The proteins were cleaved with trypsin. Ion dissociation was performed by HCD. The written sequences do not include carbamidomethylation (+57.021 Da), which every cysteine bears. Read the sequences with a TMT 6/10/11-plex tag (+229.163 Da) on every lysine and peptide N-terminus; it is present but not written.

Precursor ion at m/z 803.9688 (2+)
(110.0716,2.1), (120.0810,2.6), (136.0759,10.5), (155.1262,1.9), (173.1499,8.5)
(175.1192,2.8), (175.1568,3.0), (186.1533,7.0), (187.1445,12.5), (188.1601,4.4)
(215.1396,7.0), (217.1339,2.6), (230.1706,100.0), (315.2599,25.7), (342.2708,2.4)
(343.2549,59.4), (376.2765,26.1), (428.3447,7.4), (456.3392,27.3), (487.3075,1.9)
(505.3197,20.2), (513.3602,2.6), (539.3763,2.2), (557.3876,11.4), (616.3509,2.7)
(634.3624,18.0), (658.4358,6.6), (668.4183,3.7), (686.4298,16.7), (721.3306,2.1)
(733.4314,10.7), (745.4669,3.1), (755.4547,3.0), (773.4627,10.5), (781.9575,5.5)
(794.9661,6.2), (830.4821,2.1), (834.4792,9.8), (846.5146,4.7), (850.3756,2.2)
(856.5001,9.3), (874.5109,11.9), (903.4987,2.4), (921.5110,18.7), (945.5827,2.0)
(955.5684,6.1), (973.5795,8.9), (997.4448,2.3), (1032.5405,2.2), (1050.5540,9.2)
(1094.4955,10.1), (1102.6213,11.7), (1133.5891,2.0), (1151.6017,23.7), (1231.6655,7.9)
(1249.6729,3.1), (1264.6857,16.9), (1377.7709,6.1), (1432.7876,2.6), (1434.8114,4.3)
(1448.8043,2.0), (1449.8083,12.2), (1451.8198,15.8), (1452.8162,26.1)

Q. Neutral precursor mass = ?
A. It comes to 1605.923 Da, via (m/z − 1.00728) × 2.

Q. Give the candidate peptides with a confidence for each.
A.
* LITESTVEEK (firm)

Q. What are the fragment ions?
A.
internal IT-CO: 187.14
internal IT: 215.14
tag ion: 230.17
a1: 315.26
b1: 343.25
y1: 376.28
a2: 428.34
b2: 456.34
y2-H2O: 487.31
y2: 505.32
b3-H2O: 539.38
b3: 557.39
y3-H2O: 616.35
y3: 634.36
a4: 658.44
b4-H2O: 668.42
b4: 686.43
y4: 733.43
a5: 745.47
b5-H2O: 755.45
b5: 773.46
precursor-H2O 2+: 794.97
y5: 834.48
a6: 846.51
b6-H2O: 856.50
b6: 874.51
y6-H2O: 903.50
y6: 921.51
a7: 945.58
b7-H2O: 955.57
b7: 973.58
y7-H2O: 1032.54
y7: 1050.55
b8: 1102.62
y8-H2O: 1133.59
y8: 1151.60
b9: 1231.67
y9: 1264.69

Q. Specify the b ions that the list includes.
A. b1, b2, b3, b4, b5, b6, b7, b8 and b9.